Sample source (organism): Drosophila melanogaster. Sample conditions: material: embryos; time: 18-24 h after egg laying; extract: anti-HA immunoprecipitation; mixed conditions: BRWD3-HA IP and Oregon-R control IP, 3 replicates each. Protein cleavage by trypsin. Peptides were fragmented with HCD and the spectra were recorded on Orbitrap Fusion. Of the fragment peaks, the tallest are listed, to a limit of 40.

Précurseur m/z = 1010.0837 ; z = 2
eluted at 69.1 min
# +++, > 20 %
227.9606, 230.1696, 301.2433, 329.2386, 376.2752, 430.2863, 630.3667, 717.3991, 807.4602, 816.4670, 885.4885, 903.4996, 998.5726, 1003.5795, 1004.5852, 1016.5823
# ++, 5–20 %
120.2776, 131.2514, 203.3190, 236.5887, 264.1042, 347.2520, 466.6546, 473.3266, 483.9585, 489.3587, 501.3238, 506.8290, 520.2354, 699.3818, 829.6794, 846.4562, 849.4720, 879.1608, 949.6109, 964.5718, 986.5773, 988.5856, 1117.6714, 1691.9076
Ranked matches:
1) [+229.1629]-VTAESVSLPVGC[+57.0215]TLK[+229.1629] | 99%
Formula: C83[13C]8H157N19[15N]2O27S | Mass error: +2.0 ppm | Bonds covered: 11 of 14 | Precursor neutral mass: 2018.153 Da | Residues whose order the peaks leave open: P9-V10, G11-T13
Assigned peaks:
intact tag: 230.1696
a1: 301.2433
b1: 329.2386
y1: 376.2752
b2: 430.2863
a3: 473.3266
y2: 489.3587
b3: 501.3238
b4: 630.3667
b5-H2O: 699.3818
b5: 717.3991
y5: 807.4602
b6: 816.4670
b7-H2O: 885.4885
b7: 903.4996
a8: 988.5856
b8-H2O: 998.5726
y7: 1003.5795
y7 M+1: 1004.5852
b8: 1016.5823